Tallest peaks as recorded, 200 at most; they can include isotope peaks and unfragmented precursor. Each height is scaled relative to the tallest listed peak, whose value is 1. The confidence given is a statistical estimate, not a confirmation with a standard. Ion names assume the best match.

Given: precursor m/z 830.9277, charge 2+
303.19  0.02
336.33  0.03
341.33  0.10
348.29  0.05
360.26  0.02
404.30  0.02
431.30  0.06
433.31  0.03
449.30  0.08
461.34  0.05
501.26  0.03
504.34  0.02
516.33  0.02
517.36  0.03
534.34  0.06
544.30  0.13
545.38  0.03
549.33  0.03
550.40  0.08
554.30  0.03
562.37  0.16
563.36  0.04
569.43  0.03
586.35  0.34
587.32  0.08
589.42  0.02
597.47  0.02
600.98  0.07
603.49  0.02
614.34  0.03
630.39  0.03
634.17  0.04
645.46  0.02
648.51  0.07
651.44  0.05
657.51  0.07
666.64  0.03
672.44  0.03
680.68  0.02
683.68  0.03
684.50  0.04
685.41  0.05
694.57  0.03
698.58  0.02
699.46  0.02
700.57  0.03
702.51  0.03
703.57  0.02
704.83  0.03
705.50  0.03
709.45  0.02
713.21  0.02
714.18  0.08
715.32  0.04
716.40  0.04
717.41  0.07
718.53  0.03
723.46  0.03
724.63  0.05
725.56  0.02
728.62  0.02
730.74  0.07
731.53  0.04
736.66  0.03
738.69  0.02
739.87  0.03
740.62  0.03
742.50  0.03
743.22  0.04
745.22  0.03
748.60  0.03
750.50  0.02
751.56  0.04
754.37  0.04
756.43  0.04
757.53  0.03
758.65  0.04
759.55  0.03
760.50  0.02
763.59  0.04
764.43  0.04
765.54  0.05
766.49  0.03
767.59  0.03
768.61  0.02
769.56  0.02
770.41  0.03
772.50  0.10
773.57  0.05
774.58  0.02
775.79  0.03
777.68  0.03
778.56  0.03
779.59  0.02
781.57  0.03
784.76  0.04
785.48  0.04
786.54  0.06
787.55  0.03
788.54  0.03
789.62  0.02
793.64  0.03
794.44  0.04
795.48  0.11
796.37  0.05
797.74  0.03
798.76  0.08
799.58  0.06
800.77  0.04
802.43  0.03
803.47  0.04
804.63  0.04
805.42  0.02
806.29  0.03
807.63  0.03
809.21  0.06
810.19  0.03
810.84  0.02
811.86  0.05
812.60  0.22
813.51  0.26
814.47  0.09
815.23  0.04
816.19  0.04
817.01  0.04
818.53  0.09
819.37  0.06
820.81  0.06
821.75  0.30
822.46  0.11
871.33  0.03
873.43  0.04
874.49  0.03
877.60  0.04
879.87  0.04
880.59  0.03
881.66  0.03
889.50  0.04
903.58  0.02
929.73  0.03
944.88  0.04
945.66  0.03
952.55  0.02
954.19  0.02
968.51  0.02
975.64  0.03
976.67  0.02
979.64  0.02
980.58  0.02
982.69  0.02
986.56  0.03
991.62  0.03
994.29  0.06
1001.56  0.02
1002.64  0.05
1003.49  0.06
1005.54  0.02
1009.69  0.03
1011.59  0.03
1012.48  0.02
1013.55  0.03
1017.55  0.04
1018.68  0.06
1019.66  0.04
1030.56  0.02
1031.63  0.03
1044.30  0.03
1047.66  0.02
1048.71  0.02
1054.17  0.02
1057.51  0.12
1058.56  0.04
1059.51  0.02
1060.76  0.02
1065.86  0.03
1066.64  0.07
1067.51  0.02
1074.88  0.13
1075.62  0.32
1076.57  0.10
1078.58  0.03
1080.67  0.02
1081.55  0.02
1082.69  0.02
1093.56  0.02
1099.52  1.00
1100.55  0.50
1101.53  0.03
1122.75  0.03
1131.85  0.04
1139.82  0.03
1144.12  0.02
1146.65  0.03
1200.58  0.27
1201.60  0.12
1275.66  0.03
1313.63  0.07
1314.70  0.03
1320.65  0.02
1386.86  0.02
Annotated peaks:
* 586.35 = y4
* 772.50 = y5
* 873.43 = y6
* 1099.52 = y8
* 550.40 = y8++
* 1200.58 = y9
* 714.18 = y11++
* 348.29 = b3
* 461.34 = b4
* 562.37 = b5
* 889.50 = b8
* 1075.62 = b9
* 1081.55 = y8-H2O
* 544.30 = b5-H2O
* 770.41 = b7-H2O
* 1057.51 = b9-H2O
* 433.31 = a4
* 534.34 = a5
* 821.75 = prec-H2O++
* 545.38 = b5-H2O 13C
* 563.36 = b5 13C
* 587.32 = y4 13C
* 773.57 = y5 13C
* 874.49 = y6 13C
* 1058.56 = b9-H2O 13C
* 1076.57 = b9 13C
* 1100.55 = y8 13C
* 1201.60 = y9 13C
Ranking: {"YAILTPETWPQWR": "99%"}
Mods: none
Molecular formula: C80H113N19O20
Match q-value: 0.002
Order not shown by the fragments: Y1-A2, P6-E7, P10-R13

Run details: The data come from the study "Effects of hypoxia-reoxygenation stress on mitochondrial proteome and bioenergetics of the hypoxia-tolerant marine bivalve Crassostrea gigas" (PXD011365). The sample was sourced from Magallana gigas. Sample details: material: gill mitochondria; extract: phosphoprotein-enriched mitochondrial proteins. Digestion of the proteins employed trypsin. Fragment masses are of low resolution, good to about 0.5 m/z.